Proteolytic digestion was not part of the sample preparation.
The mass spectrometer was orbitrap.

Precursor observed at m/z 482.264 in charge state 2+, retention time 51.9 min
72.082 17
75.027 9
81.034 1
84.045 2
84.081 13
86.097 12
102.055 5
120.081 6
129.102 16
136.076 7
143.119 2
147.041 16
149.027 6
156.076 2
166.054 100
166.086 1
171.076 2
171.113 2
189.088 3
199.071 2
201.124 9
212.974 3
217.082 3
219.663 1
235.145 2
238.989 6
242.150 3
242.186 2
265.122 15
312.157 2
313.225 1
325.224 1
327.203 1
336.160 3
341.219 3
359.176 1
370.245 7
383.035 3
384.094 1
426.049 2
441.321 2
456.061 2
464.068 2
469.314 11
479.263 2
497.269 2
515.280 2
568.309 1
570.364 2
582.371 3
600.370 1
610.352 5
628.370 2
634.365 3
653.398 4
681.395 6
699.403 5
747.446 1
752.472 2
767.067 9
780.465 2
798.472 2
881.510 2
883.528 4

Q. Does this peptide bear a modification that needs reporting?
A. Yes, this peptide has oxidation on M9.

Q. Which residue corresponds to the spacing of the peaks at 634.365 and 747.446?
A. The difference is 113.081, which corresponds to leucine or isoleucine (L/I), residue mass 113.084.

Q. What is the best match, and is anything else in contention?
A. ESIKGIAVM[Oxidation]
Estimated confidence: 0.99
Lower-ranked matches: none

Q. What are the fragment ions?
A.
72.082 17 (Imm-V)
75.027 9 (unassigned)
81.034 1 (unassigned)
84.045 2 (Imm-E-18)
84.081 13 (Imm-K-17)
86.097 12 (Imm-L/I)
102.055 5 (a1)
120.081 6 (unassigned)
129.102 16 (unassigned)
136.076 7 (unassigned)
143.119 2 (int(GI-28))
147.041 16 (unassigned)
149.027 6 (unassigned)
156.076 2 (unassigned)
166.054 100 (y1)
166.086 1 (unassigned)
171.076 2 (unassigned)
171.113 2 (int(GI))
189.088 3 (a2)
199.071 2 (b2-18)
201.124 9 (y2-64)
212.974 3 (unassigned)
217.082 3 (b2)
219.663 1 (unassigned)
235.145 2 (unassigned)
238.989 6 (unassigned)
242.150 3 (int(GIA))
242.186 2 (int(IK))
265.122 15 (y2)
312.157 2 (b3-18)
313.225 1 (unassigned)
325.224 1 (unassigned)
327.203 1 (unassigned)
336.160 3 (y3)
341.219 3 (int(GIAV))
359.176 1 (unassigned)
370.245 7 (int(KGIA))
383.035 3 (unassigned)
384.094 1 (unassigned)
426.049 2 (unassigned)
441.321 2 (unassigned)
456.061 2 (unassigned)
464.068 2 (unassigned)
469.314 11 (unassigned)
479.263 2 (unassigned)
497.269 2 (b5-18)
515.280 2 (b5)
568.309 1 (unassigned)
570.364 2 (y6-64)
582.371 3 (unassigned)
600.370 1 (a6)
610.352 5 (b6-18)
628.370 2 (b6)
634.365 3 (y6)
653.398 4 (unassigned)
681.395 6 (b7-18)
699.403 5 (b7)
747.446 1 (y7)
752.472 2 (unassigned)
767.067 9 (unassigned)
780.465 2 (b8-18)
798.472 2 (b8)
881.510 2 (unassigned)
883.528 4 (unassigned)

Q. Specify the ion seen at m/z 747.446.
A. Ion y7 is the peak at m/z 747.446: the last 7 residues (IKGIAVM), charge 1+.

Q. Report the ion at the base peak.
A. The peak at m/z 166.054 belongs to y1, i.e. the last residue (M), charge 1+.